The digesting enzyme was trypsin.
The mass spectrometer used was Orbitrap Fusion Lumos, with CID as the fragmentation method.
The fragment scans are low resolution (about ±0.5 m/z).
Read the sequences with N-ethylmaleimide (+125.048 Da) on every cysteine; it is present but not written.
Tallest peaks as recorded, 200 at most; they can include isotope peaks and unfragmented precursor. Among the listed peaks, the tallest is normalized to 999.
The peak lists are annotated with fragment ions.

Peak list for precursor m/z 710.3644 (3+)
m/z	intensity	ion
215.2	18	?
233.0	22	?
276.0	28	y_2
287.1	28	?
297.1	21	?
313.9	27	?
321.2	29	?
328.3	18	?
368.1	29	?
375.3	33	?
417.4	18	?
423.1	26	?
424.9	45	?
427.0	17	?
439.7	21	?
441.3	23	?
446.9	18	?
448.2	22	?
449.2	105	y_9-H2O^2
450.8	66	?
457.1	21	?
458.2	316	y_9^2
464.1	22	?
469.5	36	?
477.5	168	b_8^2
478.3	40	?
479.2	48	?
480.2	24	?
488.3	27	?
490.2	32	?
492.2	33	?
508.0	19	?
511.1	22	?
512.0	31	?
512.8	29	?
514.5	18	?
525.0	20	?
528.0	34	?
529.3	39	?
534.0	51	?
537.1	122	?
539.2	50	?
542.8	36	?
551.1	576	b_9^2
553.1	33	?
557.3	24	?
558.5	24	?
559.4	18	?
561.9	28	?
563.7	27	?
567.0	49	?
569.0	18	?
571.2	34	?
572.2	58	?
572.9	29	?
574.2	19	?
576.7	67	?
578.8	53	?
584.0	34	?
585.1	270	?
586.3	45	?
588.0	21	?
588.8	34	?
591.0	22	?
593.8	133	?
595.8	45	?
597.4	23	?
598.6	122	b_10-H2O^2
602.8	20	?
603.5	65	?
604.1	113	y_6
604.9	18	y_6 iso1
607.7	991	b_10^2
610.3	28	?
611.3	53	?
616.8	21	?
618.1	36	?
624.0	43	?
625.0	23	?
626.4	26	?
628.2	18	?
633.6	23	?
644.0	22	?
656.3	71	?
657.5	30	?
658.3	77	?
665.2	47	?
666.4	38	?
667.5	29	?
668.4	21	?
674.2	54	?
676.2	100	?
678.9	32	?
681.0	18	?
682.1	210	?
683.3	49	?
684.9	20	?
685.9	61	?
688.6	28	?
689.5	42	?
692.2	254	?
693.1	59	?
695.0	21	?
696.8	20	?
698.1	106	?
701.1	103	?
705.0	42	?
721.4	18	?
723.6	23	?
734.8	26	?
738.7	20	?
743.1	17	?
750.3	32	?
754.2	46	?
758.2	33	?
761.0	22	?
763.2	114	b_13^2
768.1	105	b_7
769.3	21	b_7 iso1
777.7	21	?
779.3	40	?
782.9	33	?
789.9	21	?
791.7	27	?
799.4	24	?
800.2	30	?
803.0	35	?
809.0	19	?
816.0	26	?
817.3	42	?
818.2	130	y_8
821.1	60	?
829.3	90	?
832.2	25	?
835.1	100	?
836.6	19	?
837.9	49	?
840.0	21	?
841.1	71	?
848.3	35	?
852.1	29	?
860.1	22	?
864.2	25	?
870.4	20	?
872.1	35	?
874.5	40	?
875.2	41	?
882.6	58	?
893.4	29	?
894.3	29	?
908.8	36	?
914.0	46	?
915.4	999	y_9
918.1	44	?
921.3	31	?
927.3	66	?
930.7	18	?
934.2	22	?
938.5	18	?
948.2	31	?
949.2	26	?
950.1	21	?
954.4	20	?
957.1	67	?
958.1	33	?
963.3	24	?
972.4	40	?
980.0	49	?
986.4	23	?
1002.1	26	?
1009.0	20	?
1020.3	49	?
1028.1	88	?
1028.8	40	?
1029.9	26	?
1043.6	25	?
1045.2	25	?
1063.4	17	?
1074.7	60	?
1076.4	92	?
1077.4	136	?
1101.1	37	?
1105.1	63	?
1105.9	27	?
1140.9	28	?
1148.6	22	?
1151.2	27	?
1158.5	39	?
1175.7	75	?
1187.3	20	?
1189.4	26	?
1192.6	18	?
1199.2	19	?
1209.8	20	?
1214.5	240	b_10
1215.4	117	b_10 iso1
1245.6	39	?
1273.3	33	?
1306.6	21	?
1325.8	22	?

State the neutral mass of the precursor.
Multiplying (m/z − 1.00728) by 3 gives a neutral mass of 2128.071 Da.

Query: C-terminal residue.
K, lysine.

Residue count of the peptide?
19 residues in total.

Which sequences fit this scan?
- GATHYTHWFLPLTGVTAEK [very high, 99%]

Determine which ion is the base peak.
m/z 915.4 = y_9; the last 9 residues (PLTGVTAEK), charge 1+.

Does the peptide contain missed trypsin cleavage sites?
There are none.

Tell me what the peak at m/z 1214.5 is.
It is b_10 at m/z 1214.5: the first 10 residues (GATHYTHWFL), charge 1+.